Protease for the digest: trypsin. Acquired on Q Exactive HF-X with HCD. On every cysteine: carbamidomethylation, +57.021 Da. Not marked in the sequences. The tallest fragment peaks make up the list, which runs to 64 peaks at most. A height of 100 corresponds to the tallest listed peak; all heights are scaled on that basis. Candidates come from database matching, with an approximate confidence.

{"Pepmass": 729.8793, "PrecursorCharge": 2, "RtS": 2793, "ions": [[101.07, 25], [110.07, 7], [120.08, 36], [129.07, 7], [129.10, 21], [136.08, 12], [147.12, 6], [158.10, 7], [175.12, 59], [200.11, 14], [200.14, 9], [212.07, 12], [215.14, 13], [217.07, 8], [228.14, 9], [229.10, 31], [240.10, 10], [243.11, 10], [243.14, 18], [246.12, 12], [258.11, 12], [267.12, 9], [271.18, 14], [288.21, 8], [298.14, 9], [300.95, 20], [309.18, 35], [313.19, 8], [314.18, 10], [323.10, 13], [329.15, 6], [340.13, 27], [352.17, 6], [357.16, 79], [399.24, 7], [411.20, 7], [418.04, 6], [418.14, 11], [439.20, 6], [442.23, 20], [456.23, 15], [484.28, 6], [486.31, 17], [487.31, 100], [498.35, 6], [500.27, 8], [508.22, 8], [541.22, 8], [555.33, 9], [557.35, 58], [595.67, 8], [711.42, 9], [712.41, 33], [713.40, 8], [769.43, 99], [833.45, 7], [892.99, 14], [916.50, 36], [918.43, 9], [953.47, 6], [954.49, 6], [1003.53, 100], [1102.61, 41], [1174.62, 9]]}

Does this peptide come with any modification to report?
None to report.

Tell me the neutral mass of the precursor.
Neutral mass: 1457.744 Da; formula: (m/z − 1.00728) × 2.

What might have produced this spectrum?
#1 NNQVSFPDAPTLR	very strong

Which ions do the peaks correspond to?
imm. Q	101.07
imm. F	120.08
y1-NH3	158.10
y1	175.12
internal QV-CO	200.14
b2-NH3	212.07
internal TL	215.14
internal QV	228.14
b2	229.10
internal NQ	243.11
y2-NH3	271.18
y2	288.21
b3-NH3	340.13
b3	357.16
b4-NH3	439.20
b4	456.23
y4	486.31
y5	557.35
y7	769.43
y8	916.50
y9	1003.53
y10	1102.61

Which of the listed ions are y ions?
y1, y2, y4, y5, y7, y8, y9 and y10.

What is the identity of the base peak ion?
At m/z 1003.53 the ion is y9, which denotes the last 9 residues (SFPDAPTLR), charge 1+.

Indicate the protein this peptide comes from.
Sugar fermentation stimulation protein homolog (sfsA, A0A2R7ZYR7, Carnobacterium divergens), residues 143 to 155.

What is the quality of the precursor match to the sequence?
We calculate m/z 729.8704, so the error is +12.2 ppm.